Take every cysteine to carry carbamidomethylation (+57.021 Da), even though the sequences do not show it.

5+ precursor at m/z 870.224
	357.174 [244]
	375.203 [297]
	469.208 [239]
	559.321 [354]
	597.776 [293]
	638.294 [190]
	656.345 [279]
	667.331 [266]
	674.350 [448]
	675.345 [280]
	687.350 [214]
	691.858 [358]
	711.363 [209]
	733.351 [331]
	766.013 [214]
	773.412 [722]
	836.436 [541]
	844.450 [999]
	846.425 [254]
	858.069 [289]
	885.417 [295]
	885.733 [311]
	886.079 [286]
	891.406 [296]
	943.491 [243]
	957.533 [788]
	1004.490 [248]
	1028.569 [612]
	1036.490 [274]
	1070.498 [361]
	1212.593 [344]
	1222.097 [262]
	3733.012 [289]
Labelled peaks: y3 +AER = 375.203 | y5 +AI = 559.321 | y6 +D = 674.350 | y7 +V = 773.412 | y8 +A = 844.450 | y9 +L = 957.533 | y10 +A = 1028.569 | b7++ = 469.208 | b8 +V = 1036.490 | b10++ +TG = 597.776 | b22+++ = 891.406 | y6-H2O = 656.345
Sequence: THNFHWNVTGPMFNTLHLM[+15.9949]FETQYNELALAVDAIAER
Confidence in the match: 50%
Could also be: THNFHWNVTGPM[+15.9949]FNTLHLMFETQYNELALAVDAIAER 40%
Same sequence; the site is what is uncertain.

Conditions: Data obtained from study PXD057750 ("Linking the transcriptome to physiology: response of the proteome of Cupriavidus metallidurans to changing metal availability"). Sampled organism(s): Cupriavidus metallidurans CH34. Sample details: medium: Tris-buffered mineral salt medium with sodium gluconate. Proteolysis was carried out with trypsin. Tandem mass spectra were obtained on Orbitrap Exploris 480 by means of HCD fragmentation.